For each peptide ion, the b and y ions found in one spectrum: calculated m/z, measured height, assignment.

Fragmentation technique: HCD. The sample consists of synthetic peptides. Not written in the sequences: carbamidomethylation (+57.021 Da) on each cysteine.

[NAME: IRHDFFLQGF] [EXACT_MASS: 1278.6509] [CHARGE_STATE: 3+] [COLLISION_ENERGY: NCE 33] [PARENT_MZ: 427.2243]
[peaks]
166.086: 100% <y1>
223.108: 30% <y2>
261.643: 22% <b4²⁺>
270.192: 10% <b2>
335.177: 32% <b5²⁺>
407.251: 4% <b3>
408.711: 26% <b6²⁺>
465.253: 10% <b7²⁺>
522.278: 54% <b4>
669.347: 68% <b5>
816.415: 66% <b6>
929.499: 12% <b7>
END

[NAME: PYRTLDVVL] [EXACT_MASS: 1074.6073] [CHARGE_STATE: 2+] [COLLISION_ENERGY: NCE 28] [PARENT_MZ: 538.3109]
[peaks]
132.102: 16% <y1>
231.170: 16% <y2>
261.123: 1% <b2>
316.182: 1% <b5²⁺>
373.695: 30% <b6²⁺>
417.224: 1% <b3>
423.229: 40% <b7²⁺>
472.764: 8% <b8²⁺>
518.272: 1% <b4>
631.356: 2% <b5>
746.383: 34% <b6>
845.452: 100% <b7>
944.520: 29% <b8>
978.562: 1% <y8>
END

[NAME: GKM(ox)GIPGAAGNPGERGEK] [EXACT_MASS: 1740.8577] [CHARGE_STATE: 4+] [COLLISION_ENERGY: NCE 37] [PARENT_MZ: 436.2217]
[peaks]
147.113: 9% <y1>
167.083: 1% <b3²⁺>
186.124: 10% <b2>
252.136: 1% <b5²⁺>
338.175: 1% <y6²⁺>
386.701: 53% <y7²⁺>
390.181: 8% <b4>
413.874: 4% <y13³⁺>
443.723: 5% <y8²⁺>
472.233: 12% <y9²⁺>
489.278: 6% <y4>
503.265: 12% <b5>
507.752: 12% <y10²⁺>
543.270: 4% <y11²⁺>
571.781: 15% <y12²⁺>
600.317: 1% <b6>
618.321: 7% <y5>
620.307: 4% <y13²⁺>
657.339: 8% <b7>
675.342: 26% <y6>
728.376: 3% <b8>
772.395: 100% <y7>
886.438: 9% <y8>
943.459: 18% <y9>
1014.496: 10% <y10>
1085.533: 1% <y11>
1142.555: 4% <y12>
END

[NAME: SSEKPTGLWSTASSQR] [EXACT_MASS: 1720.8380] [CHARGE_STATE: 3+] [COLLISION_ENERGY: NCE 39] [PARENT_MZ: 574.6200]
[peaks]
175.071: 14% <b2>
175.119: 51% <y1>
303.178: 7% <y2>
390.210: 25% <y3>
432.209: 4% <b4>
477.242: 89% <y4>
548.279: 89% <y5>
649.326: 70% <y6>
687.331: 23% <b7>
736.358: 100% <y7>
800.415: 42% <b8>
922.438: 19% <y8>
END

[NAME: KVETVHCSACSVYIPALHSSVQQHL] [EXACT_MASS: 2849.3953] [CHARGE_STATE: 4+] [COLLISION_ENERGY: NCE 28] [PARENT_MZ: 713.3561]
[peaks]
132.102: 48% <y1>
228.171: 21% <b2>
269.161: 50% <y2>
347.698: 14% <b6²⁺>
468.238: 33% <y8²⁺>
498.268: 18% <y13³⁺>
506.748: 30% <b9²⁺>
525.278: 22% <y4>
586.763: 15% <b10²⁺>
608.825: 100% <y11²⁺>
630.279: 29% <b11²⁺>
665.367: 19% <y12²⁺>
679.813: 26% <b12²⁺>
746.899: 40% <y13²⁺>
761.345: 62% <b13²⁺>
798.410: 52% <y7>
817.887: 23% <b14²⁺>
875.085: 29% <y23³⁺>
908.107: 29% <y24³⁺>
919.965: 20% <y16²⁺>
935.469: 31% <y8>
1070.519: 20% <b19²⁺>
1216.643: 42% <y11>
END

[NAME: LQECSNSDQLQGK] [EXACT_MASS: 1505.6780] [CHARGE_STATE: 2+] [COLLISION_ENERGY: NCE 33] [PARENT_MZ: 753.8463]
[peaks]
147.113: 6% <y1>
204.134: 54% <y2>
242.150: 100% <b2>
332.193: 35% <y3>
371.193: 25% <b3>
445.277: 30% <y4>
531.223: 4% <b4>
568.754: 2% <y10²⁺>
573.336: 22% <y5>
618.255: 2% <b5>
633.275: 2% <y11²⁺>
732.298: 2% <b6>
775.394: 24% <y7>
819.330: 1% <b7>
889.437: 23% <y8>
934.357: 9% <b8>
976.469: 46% <y9>
1062.416: 5% <b9>
1136.500: 46% <y10>
1175.500: 2% <b10>
1265.543: 82% <y11>
1360.580: 1% <b12>
1393.601: 1% <y12>
END

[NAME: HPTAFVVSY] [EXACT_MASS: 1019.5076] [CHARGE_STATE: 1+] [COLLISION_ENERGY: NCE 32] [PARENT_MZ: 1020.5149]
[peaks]
182.081: 1% <y1>
235.119: 100% <b2>
269.113: 5% <y2>
336.167: 4% <b3>
368.182: 2% <y3>
407.204: 7% <b4>
467.250: 1% <y4>
554.272: 13% <b5>
653.341: 16% <b6>
752.409: 9% <b7>
839.441: 4% <b8>
883.456: 3% <y8>
END

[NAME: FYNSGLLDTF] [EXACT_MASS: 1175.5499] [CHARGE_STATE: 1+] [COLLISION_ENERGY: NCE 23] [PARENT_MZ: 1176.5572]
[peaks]
267.134: 2% <y2>
311.139: 3% <b2>
382.161: 2% <y3>
425.182: 8% <b3>
495.245: 7% <y4>
512.214: 9% <b4>
569.235: 13% <b5>
608.329: 11% <y5>
682.320: 88% <b6>
752.383: 33% <y7>
795.404: 83% <b7>
866.425: 40% <y8>
910.430: 100% <b8>
1011.478: 90% <b9>
1029.489: 5% <y9>
END

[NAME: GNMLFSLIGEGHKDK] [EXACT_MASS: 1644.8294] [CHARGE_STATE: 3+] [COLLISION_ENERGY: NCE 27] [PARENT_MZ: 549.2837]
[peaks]
147.113: 3% <y1>
172.072: 25% <b2>
262.140: 2% <y2>
303.112: 14% <b3>
385.693: 2% <y7²⁺>
390.235: 2% <y3>
416.196: 3% <b4>
442.235: 5% <y8²⁺>
498.777: 6% <y9²⁺>
527.294: 1% <y4>
542.293: 27% <y10²⁺>
563.265: 1% <b5>
584.315: 4% <y5>
615.828: 100% <y11²⁺>
672.370: 51% <y12²⁺>
713.358: 2% <y6>
737.890: 40% <y13²⁺>
770.379: 18% <y7>
883.463: 8% <y8>
996.547: 2% <y9>
1083.579: 3% <y10>
1230.648: 1% <y11>
END

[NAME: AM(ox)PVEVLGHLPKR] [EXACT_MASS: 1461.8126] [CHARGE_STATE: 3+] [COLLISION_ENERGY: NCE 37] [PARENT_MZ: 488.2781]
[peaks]
175.119: 100% <y1>
219.080: 17% <b2>
325.708: 12% <y5²⁺>
354.219: 13% <y6²⁺>
400.267: 54% <y3>
410.761: 9% <y7²⁺>
460.295: 6% <y8²⁺>
513.351: 27% <y4>
524.817: 10% <y9²⁺>
574.351: 10% <y10²⁺>
622.877: 11% <y11²⁺>
650.410: 17% <y5>
707.431: 76% <y6>
820.515: 57% <y7>
919.584: 25% <y8>
1048.626: 42% <y9>
1147.695: 9% <y10>
END

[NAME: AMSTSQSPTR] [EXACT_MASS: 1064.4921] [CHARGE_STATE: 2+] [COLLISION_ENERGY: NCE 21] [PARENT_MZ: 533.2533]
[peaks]
175.119: 5% <y1>
203.085: 39% <b2>
276.167: 2% <y2>
290.117: 14% <b3>
338.175: 3% <y6²⁺>
373.219: 13% <y3>
391.165: 5% <b4>
432.215: 37% <y8²⁺>
460.251: 28% <y4>
478.197: 2% <b5>
497.735: 9% <y9²⁺>
588.310: 15% <y5>
606.255: 8% <b6>
675.342: 33% <y6>
693.287: 3% <b7>
776.390: 21% <y7>
863.422: 100% <y8>
END

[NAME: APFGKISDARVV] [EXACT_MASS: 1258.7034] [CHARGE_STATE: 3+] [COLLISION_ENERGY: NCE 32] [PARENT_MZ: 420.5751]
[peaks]
118.086: 11% <y1>
169.097: 14% <b2>
217.155: 3% <y2>
373.256: 3% <y3>
444.293: 86% <y4>
472.780: 31% <y9²⁺>
546.314: 57% <y10²⁺>
559.320: 31% <y5>
594.840: 7% <y11²⁺>
646.352: 100% <y6>
759.436: 82% <y7>
887.531: 8% <y8>
944.552: 21% <y9>
1091.621: 5% <y10>
END

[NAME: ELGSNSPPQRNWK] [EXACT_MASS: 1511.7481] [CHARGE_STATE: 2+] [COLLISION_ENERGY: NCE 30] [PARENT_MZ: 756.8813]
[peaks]
147.113: 13% <y1>
243.134: 5% <b2>
333.192: 8% <y2>
387.187: 5% <b4>
447.235: 5% <y3>
463.254: 25% <y7²⁺>
563.791: 5% <y9²⁺>
603.336: 9% <y4>
607.307: 15% <y10²⁺>
635.818: 38% <y11²⁺>
683.829: 7% <b12²⁺>
692.360: 21% <y12²⁺>
828.448: 26% <y6>
925.500: 100% <y7>
1012.532: 37% <y8>
1126.575: 7% <y9>
1180.571: 5% <b11>
1270.629: 17% <y11>
1366.650: 6% <b12>
END